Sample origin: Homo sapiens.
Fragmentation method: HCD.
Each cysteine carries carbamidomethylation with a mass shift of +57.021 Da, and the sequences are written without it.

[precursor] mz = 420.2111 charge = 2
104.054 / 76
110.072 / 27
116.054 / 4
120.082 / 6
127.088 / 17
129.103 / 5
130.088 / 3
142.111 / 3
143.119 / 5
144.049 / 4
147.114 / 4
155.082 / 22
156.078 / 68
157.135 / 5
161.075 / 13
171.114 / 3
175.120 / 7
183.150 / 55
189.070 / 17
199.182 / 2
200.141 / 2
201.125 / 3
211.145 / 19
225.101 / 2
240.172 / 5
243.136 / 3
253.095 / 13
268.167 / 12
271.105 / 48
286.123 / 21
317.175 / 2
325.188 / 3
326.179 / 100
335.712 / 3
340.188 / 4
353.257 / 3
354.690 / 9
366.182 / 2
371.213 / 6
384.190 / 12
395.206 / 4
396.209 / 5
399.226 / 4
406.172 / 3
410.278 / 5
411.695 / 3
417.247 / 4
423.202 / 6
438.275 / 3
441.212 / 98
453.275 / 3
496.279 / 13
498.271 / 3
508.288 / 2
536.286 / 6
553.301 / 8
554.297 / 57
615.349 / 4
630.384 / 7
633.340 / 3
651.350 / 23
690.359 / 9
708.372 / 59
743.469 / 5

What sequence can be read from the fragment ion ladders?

Since the precursor at m/z 420.2111 has charge 2+, its neutral mass is 838.408 Da.

y ladder, starting at 19.018 for water plus a proton, read from the C-terminus:
y1 156.078: +137.060 = H
y2 271.105: +115.027 = D
y3 384.190: +113.085 = L/I
y4 441.212: +57.022 = G
y5 554.297: +113.085 = L/I
y6 651.350: +97.053 = P
y7 708.372: +57.022 = G
MH+ exceeds the last y ion by 131.04, corresponding to M

We read the b series from the N-terminus, starting from a proton (1.007):
b2 189.070: +188.063 = maybe G + M, or S + T; order not shown
b3 286.123: +97.053 = P

Record: peptide MGPLGLDH, matched; mass 838.401 Da, calculated. The ladders do not distinguish L from I.

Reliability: 0.99
Peak annotations: 104.054 imm. M, 110.072 imm. H, 127.088 int(GP-CO), 143.119 int(LG-CO), 155.082 int(GP), 156.078 y_1+, 161.075 a_2+, 171.114 int(LG), 183.150 int(PL-CO), 189.070 b_2+, 211.145 int(PL), 253.095 y_2-H2O+, 268.167 int(GPL), 271.105 y_2+, 286.123 b_3+, 317.175 y_6-H2O++, 325.188 int(GPLG), 326.179 y_6++, 354.690 y_7++, 366.182 y_3-H2O+, 384.190 y_3+, 399.226 int(LGLD), 411.695 prec-NH3++, 423.202 y_4-H2O+, 441.212 y_4+, 496.279 int(PLGLD), 536.286 y_5-H2O+, 554.297 y_5+, 633.340 y_6-H2O+, 651.350 y_6+, 690.359 y_7-H2O+, 708.372 y_7+